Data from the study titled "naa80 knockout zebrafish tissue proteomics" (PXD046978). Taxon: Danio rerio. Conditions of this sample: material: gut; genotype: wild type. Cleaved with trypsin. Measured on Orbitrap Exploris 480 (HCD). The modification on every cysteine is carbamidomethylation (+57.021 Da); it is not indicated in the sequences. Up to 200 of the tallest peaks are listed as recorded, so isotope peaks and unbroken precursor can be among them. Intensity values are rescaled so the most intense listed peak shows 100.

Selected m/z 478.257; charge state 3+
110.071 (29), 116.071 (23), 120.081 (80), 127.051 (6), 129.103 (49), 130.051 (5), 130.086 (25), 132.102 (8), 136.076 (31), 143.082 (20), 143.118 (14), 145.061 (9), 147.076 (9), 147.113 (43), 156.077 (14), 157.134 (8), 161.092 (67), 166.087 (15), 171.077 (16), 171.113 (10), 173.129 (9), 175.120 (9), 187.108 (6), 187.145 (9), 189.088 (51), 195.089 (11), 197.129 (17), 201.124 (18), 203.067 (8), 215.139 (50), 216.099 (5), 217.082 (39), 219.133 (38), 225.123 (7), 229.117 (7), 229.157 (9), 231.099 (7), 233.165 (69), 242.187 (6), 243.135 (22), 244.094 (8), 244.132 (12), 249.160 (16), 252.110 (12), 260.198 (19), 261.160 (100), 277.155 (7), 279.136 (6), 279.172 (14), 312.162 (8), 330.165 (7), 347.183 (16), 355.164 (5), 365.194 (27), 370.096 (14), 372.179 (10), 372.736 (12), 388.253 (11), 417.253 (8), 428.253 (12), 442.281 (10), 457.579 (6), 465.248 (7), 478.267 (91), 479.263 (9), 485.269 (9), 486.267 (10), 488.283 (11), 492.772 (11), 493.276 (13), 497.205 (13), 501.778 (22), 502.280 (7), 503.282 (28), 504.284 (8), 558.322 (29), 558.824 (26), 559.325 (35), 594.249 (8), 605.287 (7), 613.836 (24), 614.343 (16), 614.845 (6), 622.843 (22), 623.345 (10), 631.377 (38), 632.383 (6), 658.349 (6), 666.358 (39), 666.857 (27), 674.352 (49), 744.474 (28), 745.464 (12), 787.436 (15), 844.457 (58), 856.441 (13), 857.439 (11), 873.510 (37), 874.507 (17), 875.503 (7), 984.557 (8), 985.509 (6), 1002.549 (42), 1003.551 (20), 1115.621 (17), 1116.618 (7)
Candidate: TSELEELKDQIK
Assignment confidence: confident, 99%
PTMs: none | Elemental formula: C61H105N15O24 | Calculated monoisotopic mass: 1431.7457 Da | Intensity explained: 39% | Species: Danio rerio | Precursor neutral mass: 1431.749 Da
Identified fragments:
m/z 129.103: y1-H2O
m/z 130.086: y1-NH3
m/z 147.113: y1
m/z 161.092: a2
m/z 171.077: b2-H2O
m/z 189.088: b2
m/z 242.187: y2-H2O
m/z 260.198: y2
m/z 330.165: int. SEL
m/z 372.179: int. ELE
m/z 372.736: y6^2+
m/z 388.253: y3
m/z 428.253: y7-H2O^2+
m/z 485.269: y4-H2O
m/z 492.772: y8-H2O^2+
m/z 493.276: y8-H2O^2+ isotope
m/z 501.778: y8^2+
m/z 502.280: y8^2+ isotope
m/z 503.282: y4
m/z 504.284: y4 isotope
m/z 558.322: y9^2+
m/z 558.824: y9^2+ isotope
m/z 559.325: y9^2+ 2nd isotope
m/z 613.836: y10-H2O^2+
m/z 614.343: y10-H2O^2+ isotope
m/z 614.845: y10-H2O^2+ 2nd isotope
m/z 622.843: y10^2+
m/z 623.345: y10^2+ isotope
m/z 631.377: y5
m/z 632.383: y5 isotope
m/z 666.358: y11^2+
m/z 666.857: y11^2+ isotope
m/z 873.510: y7
m/z 874.507: y7 isotope
m/z 1002.549: y8
m/z 1003.551: y8 isotope